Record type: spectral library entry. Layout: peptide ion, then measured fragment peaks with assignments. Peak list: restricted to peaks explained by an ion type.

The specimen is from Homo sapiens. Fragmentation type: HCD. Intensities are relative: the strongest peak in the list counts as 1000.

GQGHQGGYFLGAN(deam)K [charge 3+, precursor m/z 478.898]
110.072(106) (immonium H), 120.081(739) (immonium F),
129.066(125) (GA internal), 129.102(285) (y1-H2O),
130.086(176) (y1-NH3), 136.076(417) (immonium Y),
147.113(287) (y1), 167.093(79) (y3^2),
169.061(158) (b2-NH3), 171.113(69) (LG internal),
186.087(101) (b2), 195.088(246) (GH internal),
244.129(94) (y2-H2O), 262.140(405) (y2),
323.146(86) (QGH internal), 333.177(138) (y3),
357.177(118) (LGAN(deam) internal), 380.168(58) (b4),
390.198(1000) (y4), 503.283(531) (y5),
548.223(69) (b6-NH3), 605.245(58) (b7-NH3),
622.270(74) (b7), 650.352(204) (y6),
768.309(83) (b8-NH3), 785.332(110) (b8),
927.456(65) (y9), 932.401(61) (b9)
Confidence in the match: 0.99

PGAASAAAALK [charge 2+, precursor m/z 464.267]
127.087(273) (a2), 129.103(485) (y1-H2O),
130.087(456) (y1-NH3), 147.113(625) (y1),
155.082(765) (b2), 226.119(588) (b3),
260.197(392) (y2), 269.161(182) (a4),
297.156(242) (b4), 331.234(214) (y3),
366.179(133) (b5-H2O), 402.272(161) (y4),
473.307(112) (y5), 544.345(155) (y6),
597.299(155) (b8), 631.384(480) (y7),
668.341(118) (b9), 702.417(361) (y8),
773.452(420) (y9), 830.475(1000) (y10)
Confidence in the match: 0.99

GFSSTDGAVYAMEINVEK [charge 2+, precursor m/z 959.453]
120.081(138) (immonium F), 147.114(55) (y1),
177.103(223) (a2), 205.098(231) (b2),
258.145(113) (y2-H2O), 274.119(55) (b3-H2O),
276.156(135) (y2), 292.130(169) (b3),
361.153(80) (b4-H2O), 375.225(90) (y3),
391.150(78) (SSTD internal), 462.195(74) (b5-H2O),
489.268(361) (y4), 577.225(74) (b6-H2O),
602.353(204) (y5), 705.287(122) (b8-H2O),
723.300(117) (b8), 731.396(205) (y6),
804.360(97) (b9-H2O), 862.437(300) (y7),
933.474(474) (y8), 950.440(56) (p-H2O^2),
1096.538(1000) (y9), 1195.607(484) (y10),
1266.645(124) (y11), 1323.662(289) (y12),
1438.697(205) (y13)
Confidence in the match: 0.99

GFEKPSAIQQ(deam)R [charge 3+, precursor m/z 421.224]
120.081(681) (immonium F), 158.092(55) (y1-NH3),
175.120(295) (y1), 177.103(957) (a2),
205.098(148) (b2), 240.135(437) (EK-H2O internal),
256.130(90) (PSA internal), 258.146(56) (EK internal),
273.156(55) (y4^2), 304.162(177) (y2),
384.226(95) (KPSA internal), 400.718(273) (y7^2),
414.211(102) (y3-H2O), 415.194(170) (y3-NH3),
432.222(1000) (y3), 464.766(91) (y8^2),
520.281(91) (y9-H2O^2), 545.307(298) (y4),
616.342(131) (y5), 699.349(67) (b7-H2O),
703.375(196) (y6), 717.359(346) (b7),
782.420(71) (y7-H2O), 783.406(77) (y7-NH3),
800.429(930) (y7)
Confidence in the match: 0.98